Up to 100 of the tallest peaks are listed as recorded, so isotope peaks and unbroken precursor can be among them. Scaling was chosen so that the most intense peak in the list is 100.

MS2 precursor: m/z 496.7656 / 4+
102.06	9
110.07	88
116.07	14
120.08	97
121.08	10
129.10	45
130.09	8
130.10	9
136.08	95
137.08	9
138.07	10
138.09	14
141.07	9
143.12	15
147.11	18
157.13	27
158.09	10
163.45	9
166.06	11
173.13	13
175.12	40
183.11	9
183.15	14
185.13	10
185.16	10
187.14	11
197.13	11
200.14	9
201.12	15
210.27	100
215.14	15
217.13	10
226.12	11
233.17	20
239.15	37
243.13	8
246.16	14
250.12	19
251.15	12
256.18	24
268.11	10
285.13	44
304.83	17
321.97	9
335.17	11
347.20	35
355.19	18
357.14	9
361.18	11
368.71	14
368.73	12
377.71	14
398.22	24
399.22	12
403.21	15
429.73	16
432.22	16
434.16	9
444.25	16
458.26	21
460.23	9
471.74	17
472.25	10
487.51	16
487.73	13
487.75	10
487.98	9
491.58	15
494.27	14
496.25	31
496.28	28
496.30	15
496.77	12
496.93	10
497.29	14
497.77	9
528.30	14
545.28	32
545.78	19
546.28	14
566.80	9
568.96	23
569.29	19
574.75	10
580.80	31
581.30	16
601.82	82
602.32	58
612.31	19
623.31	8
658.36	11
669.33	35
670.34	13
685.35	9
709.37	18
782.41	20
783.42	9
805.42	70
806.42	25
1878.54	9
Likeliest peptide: VRPGSDGLLFHPYLAGER, 99%
Chemical formula: C90H138N26O25
Theoretical neutral mass: 1983.0326 Da
Precursor error: +0.3 ppm
Source protein: Gluconokinase (gntK, P12011)
Protein positions: 336-353
Stretches of unproven order: V1-R2, P3-D6, P12-L14, G16-E17
Ion assignments: {"175.12": "y1+", "361.18": "y3+", "432.22": "y4+", "805.42": "y7+", "403.21": "y7++", "471.74": "y8++", "545.28": "y9++", "601.82": "y10++", "658.36": "y11++", "256.18": "b2+", "612.31": "b6+", "669.33": "b7+", "335.17": "b7++", "782.41": "b8+", "158.09": "y1-NH3+", "239.15": "b2-NH3+", "120.08": "b2-NH3++", "357.14": "internal PGSD", "398.22": "internal LFH", "399.22": "internal DGLL", "102.06": "E immonium", "110.07": "H immonium", "136.08": "Y immonium", "137.08": "Y immonium 13C", "472.25": "y8++ 13C", "545.78": "y9++ 13C", "546.28": "y9++ 13C2", "602.32": "y10++ 13C", "670.34": "b7+ 13C", "783.42": "b8+ 13C", "806.42": "y7+ 13C"}

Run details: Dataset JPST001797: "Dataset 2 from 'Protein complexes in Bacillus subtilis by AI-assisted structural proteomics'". Taxon: Bacillus subtilis subsp. subtilis str. 168. In-cell DSSO crosslinking, lysis, insoluble debris fraction, tryptic digestion, SCX enrichment/fractionation then peptide SEC; LC-MS/MS on Q Exactive HF with Ultimate 3000 UHPLC. Experimental condition: strain: 168; material: cell debris (insoluble fraction); treatment: in-cell crosslinking with DSSO; fraction: SCX 14. The proteins had been digested by trypsin. Spectrometer: Q Exactive HF.